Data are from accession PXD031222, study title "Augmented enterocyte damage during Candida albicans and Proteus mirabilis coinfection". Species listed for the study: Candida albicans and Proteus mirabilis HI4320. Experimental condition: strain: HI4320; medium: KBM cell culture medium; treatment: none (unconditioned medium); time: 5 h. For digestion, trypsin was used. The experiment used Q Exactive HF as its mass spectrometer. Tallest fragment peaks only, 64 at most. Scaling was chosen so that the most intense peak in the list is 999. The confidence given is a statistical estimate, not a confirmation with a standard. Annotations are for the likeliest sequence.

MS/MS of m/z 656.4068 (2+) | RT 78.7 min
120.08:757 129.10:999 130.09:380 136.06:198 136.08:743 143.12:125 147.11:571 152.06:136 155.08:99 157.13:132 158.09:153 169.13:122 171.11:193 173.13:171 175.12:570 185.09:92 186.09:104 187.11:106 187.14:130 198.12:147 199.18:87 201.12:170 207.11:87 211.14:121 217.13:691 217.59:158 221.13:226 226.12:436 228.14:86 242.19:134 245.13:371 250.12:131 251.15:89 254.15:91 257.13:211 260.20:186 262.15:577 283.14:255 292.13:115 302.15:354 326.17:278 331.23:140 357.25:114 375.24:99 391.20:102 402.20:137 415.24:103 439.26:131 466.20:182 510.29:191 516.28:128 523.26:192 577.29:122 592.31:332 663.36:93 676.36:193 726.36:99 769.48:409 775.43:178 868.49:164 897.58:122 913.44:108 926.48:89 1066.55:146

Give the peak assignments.
147.11: y1 | 260.20: y2 | 331.23: y3 | 769.48: y7 | 897.58: y8 | 171.11: b2 | 302.15: b3 | 415.24: b4 | 868.49: b8 | 129.10: y1-H2O | 130.09: y1-NH3 | 242.19: y2-H2O | 143.12: a2

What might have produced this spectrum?
IGMIKPEVIALK (near certain, 99%)

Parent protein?
Polyamine export protein (PMI3388, B4F289, Proteus mirabilis), residues 124 to 135.

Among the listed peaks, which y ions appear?
y1, y2, y3, y7 and y8.